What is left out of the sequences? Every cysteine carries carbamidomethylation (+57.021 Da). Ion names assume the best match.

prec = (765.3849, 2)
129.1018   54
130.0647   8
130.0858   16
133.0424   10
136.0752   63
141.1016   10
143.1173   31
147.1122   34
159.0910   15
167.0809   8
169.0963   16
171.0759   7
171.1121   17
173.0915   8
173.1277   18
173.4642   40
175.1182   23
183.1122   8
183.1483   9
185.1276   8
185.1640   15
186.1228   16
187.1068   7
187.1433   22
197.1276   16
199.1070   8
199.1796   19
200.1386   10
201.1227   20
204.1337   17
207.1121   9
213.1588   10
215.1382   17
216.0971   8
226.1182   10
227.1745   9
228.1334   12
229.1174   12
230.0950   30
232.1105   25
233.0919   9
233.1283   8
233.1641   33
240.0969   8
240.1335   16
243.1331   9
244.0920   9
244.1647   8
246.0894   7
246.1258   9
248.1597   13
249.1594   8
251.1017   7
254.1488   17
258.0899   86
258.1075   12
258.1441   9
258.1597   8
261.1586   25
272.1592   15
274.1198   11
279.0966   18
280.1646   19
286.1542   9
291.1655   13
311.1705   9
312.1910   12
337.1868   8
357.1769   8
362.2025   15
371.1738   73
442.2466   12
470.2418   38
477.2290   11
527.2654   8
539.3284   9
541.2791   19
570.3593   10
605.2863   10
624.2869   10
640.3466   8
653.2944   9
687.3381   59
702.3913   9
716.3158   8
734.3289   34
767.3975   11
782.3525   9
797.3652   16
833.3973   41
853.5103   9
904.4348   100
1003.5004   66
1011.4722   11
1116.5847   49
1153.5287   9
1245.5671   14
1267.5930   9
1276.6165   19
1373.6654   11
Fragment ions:
a2: 129.1018
y1-17: 130.0858
C(cam) immonium: 133.0424
y1: 147.1122
y2-18: 186.1228
y2-17: 187.1068
y2: 204.1337
internal ASG: 216.0971
b3: 254.1488
y3: 291.1655
internal VEQ: 357.1769
y4: 362.2025
internal PCI: 371.1738
internal VPCI: 470.2418
y5: 477.2290
b5: 527.2654
internal PCIVA: 541.2791
y6: 605.2863
internal PCIVAV: 640.3466
y13^2+: 687.3381
y7-18: 716.3158
y7: 734.3289
y8: 833.3973
y9: 904.4348
y10: 1003.5004
y11: 1116.5847
y12: 1276.6165
y13: 1373.6654
Best candidate: GVPCIVAVEQDASGK
P(correct): 99%
Intensity explained: 42%
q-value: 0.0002
Measured neutral mass: 1528.755 Da

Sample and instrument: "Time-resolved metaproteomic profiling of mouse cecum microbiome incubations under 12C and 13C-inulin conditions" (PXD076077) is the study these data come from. enzyme=trypsin. The peptide ions were fragmented by HCD; the mass spectrometer was Orbitrap Fusion.